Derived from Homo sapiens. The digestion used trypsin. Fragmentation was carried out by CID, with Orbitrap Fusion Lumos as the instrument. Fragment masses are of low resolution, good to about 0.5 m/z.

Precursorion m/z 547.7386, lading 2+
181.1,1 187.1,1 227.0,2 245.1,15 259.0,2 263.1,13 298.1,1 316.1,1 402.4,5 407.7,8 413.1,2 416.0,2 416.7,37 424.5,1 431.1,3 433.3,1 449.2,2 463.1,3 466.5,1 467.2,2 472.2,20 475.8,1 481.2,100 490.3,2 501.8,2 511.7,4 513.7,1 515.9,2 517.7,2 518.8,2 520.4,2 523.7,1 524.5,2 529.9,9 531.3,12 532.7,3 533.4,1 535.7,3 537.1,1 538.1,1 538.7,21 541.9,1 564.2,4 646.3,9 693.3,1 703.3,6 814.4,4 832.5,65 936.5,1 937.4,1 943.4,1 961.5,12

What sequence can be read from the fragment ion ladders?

The uncharged mass of the precursor at m/z 547.7386 (2+) is 1093.463 Da.

y fragments, read from the C-terminus, starting with one water and one proton (19.018):
y2 263.1: +244.1 = a gap (could be D + E, or F + P, or L/I + M, or M(+15.99) + P, in either order)
y? 449.2: +186.1 = a gap (could be W, or A + D, or E + G, or S + V, in either order)
y? 564.2: +115.0 = D
How far from the last y ion to MH+? 530.3 = a gap (could be D + W, after taking off the terminal +229.16, in either order)

With a proton (1.007) as the starting point, the b ladder from the N-terminus reads:
b2 402.4: +401.4 = a gap (could be A + T, or D + G, after taking off the terminal +229.16, in either order)
b3 531.3: +128.9 = E
b4 646.3: +115.0 = D
b5 703.3: +57.0 = G
b6 832.5: +129.2 = E
b7 961.5: +129.0 = E
Mass difference, last b ion to MH+ minus H2O: 115.0 = D

Result: (401.4 Da)EDGEED, incomplete where a mass is shown.

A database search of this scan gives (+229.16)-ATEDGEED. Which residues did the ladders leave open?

401.4 Da is (+229.16)-AT, whose residues add up to 401.248.
Peptide mass: 1093.461 Da (calculated).

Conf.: 0.99
Fragment matches:
263.1 → y2+
449.2 → y4+
564.2 → y5+
402.4 → b2+
531.3 → b3+
646.3 → b4+
703.3 → b5+
832.5 → b6+
961.5 → b7+
245.1 → y2-H2O+
431.1 → y4-H2O+
814.4 → b6-H2O+
538.7 → precursor-H2O++